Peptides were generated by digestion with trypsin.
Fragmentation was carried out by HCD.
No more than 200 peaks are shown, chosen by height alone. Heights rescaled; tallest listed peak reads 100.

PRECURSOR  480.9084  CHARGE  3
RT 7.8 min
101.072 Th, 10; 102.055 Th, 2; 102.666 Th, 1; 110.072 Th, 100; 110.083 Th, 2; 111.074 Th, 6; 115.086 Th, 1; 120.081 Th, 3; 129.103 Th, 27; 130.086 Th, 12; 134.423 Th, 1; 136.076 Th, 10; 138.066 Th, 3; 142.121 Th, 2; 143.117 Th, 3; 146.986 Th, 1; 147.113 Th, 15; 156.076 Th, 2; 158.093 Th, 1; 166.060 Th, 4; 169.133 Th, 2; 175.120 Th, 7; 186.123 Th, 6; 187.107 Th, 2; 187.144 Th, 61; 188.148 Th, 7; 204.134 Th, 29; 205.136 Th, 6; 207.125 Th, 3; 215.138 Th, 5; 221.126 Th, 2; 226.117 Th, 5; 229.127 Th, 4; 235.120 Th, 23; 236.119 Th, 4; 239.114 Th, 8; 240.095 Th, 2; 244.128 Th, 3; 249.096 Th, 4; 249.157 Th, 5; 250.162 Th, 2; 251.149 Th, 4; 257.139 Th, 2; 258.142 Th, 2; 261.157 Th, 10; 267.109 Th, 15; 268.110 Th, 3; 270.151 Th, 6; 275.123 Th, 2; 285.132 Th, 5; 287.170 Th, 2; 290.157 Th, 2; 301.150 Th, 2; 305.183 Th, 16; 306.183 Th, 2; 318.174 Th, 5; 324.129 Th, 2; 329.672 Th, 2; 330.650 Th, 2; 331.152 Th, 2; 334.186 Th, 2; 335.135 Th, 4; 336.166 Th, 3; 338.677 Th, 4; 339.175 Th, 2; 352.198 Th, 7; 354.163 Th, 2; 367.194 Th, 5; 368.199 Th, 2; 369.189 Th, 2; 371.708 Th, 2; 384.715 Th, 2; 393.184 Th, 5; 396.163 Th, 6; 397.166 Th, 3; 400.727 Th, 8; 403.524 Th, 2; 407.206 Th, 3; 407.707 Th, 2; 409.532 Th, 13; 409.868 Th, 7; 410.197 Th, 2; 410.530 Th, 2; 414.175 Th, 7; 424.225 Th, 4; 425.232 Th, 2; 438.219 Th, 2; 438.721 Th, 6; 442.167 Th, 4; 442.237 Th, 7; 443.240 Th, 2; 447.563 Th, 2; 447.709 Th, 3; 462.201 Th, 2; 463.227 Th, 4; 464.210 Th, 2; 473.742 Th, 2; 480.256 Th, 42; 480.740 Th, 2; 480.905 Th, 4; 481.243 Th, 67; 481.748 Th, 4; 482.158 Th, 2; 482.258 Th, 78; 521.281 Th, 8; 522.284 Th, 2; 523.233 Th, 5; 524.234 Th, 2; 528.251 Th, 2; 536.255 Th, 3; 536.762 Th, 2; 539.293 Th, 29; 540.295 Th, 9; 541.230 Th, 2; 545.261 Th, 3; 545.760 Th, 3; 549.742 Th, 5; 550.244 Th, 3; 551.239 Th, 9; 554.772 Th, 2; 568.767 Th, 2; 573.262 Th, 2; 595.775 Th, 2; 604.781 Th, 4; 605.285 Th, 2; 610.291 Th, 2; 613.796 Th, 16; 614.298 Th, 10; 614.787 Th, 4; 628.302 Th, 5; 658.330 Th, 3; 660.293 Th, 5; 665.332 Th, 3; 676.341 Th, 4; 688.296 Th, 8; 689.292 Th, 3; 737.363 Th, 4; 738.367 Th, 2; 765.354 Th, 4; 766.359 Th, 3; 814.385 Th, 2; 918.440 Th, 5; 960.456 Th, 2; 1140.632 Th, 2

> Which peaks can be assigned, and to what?
147.113 is y1+ +K; 204.134 is y2+ +G; 305.183 is y3+ +T; 442.237 is y4+ +H; 539.293 is y5+ +P; 270.151 is y5++; 676.341 is y6+ +H; 338.677 is y6++; 407.206 is y7++ +H; 960.456 is y8+ +F; 545.261 is y9++ +E; 613.796 is y10++ +H; 409.532 is y10+++; 215.138 is b2+ +TL; 352.198 is b3+ +H; 628.302 is b5+ +EF; 765.354 is b6+ +H; 568.767 is b9++ +HPH; 129.103 is y1-H2O+; 130.086 is y1-NH3+; 186.123 is y2-H2O+; 187.107 is y2-NH3+; 287.170 is y3-H2O+; 424.225 is y4-H2O+; 521.281 is y5-H2O+; 658.330 is y6-H2O+; 329.672 is y6-H2O++; 536.255 is y9-H2O++; 604.781 is y10-H2O++; 334.186 is b3-H2O+; 463.227 is b4-H2O+; 610.291 is b5-H2O+; 187.144 is a2+; 480.905 is precursor+++; 239.114 is internal-HT; 249.096 is internal-HE-H2O; 251.149 is internal-LH; 257.139 is internal-FH-CO; 267.109 is internal-HE; 275.123 is internal-HH; 285.132 is internal-FH; 336.166 is internal-PHT; 393.184 is internal-PHTG; 396.163 is internal-HEF-H2O; 414.175 is internal-HEF; 102.055 is Imm-E; 110.072 is Imm-H; 120.081 is Imm-F; 111.074 is Imm-H isotope; 188.148 is a2+ isotope; 205.136 is y2+ isotope; 268.110 is internal-HE isotope; 306.183 is y3+ isotope; 339.175 is y6++ isotope; 397.166 is internal-HEF-H2O isotope; 407.707 is y7++ isotope; 409.868 is y10+++ isotope; 425.232 is y4-H2O+ isotope; 443.240 is y4+ isotope; 522.284 is y5-H2O+ isotope; 540.295 is y5+ isotope; 545.760 is y9++ isotope; 605.285 is y10-H2O++ isotope; 614.298 is y10++ isotope; 766.359 is b6+ isotope

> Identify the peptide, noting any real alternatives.
TLHEFHHPHTGK
How sure: 99%